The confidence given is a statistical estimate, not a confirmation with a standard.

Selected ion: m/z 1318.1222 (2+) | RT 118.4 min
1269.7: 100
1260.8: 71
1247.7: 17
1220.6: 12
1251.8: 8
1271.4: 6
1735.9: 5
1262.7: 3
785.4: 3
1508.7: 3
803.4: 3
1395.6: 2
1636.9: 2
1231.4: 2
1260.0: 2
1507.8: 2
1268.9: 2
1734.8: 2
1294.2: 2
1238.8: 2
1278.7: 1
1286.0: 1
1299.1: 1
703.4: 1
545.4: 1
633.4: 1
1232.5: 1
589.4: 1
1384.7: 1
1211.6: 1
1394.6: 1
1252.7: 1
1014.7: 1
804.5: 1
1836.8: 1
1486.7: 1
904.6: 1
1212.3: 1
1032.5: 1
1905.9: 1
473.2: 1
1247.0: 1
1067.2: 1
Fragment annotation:
- 633.4: y3 +C[Carbamidomethyl]PK[TMT6plex]
- 1231.4: b9
- 1394.6: b10 +Y
- 1507.8: b11 +L
- 1734.8: b13 +QV
- 803.4: y5-H3PO4
- 804.5: y5-H3PO4 iso1
- 1232.5: b9 iso1
Top hit: [TMT6plex]-ETEGEEQAQYLQVTS[Phospho]C[Carbamidomethyl]PK[TMT6plex]
Chance of being right: 50%
Alternatives: [TMT6plex]-ETEGEEQAQYLQVT[Phospho]SC[Carbamidomethyl]PK[TMT6plex] 40%
Precursor neutral mass: 2634.230 Da

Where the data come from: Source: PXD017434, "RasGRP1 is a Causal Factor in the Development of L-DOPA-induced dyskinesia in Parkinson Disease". This one is from Mus musculus. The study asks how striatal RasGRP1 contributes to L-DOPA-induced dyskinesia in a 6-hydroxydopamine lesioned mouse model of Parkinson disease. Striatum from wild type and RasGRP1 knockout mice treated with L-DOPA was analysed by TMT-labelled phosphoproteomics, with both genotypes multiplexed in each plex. Experimental condition: material: striatum; treatment: L-DOPA; extract: phosphopeptide enrichment (Fe-NTA). For digestion, trypsin was used. The spectra come from Orbitrap Fusion, and fragmentation was by CID. Fragment tolerance: 0.5 m/z.